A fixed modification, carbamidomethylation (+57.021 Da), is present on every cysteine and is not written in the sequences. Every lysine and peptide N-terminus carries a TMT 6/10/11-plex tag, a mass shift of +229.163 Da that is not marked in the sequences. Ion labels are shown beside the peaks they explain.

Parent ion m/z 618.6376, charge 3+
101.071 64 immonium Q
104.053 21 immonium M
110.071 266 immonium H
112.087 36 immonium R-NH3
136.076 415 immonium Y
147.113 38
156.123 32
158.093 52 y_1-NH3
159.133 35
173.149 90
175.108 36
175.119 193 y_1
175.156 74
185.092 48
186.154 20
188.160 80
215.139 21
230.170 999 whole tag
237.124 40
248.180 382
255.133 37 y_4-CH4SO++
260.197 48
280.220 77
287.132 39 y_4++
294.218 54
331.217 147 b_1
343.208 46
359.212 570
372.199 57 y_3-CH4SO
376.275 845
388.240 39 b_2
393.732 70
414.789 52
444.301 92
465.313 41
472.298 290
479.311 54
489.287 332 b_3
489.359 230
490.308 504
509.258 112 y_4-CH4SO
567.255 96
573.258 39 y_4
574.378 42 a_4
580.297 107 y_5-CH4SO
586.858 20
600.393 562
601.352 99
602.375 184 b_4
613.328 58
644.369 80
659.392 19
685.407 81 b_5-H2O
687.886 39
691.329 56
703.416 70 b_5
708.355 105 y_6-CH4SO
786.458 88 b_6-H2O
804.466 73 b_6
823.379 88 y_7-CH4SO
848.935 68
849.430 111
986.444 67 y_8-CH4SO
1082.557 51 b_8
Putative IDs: {"TGTITTYDQAHNM(+15.99)R": "99%"}
Chemical formula: C74[13C]4H125N22[15N]O27S; Precursor mass error: -1.7 ppm; Explained intensity: 43%; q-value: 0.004; Protein: Eukaryotic translation elongation factor 2 (EEF2, A0A669D405); Location: 482-495; Taxon: Oreochromis niloticus

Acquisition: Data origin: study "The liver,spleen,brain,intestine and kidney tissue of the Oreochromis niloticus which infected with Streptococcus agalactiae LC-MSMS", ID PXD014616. Species sampled: Oreochromis niloticus niloticus. enzyme=trypsin. Mass spectrometer: Q Exactive. Fragmentation method: HCD.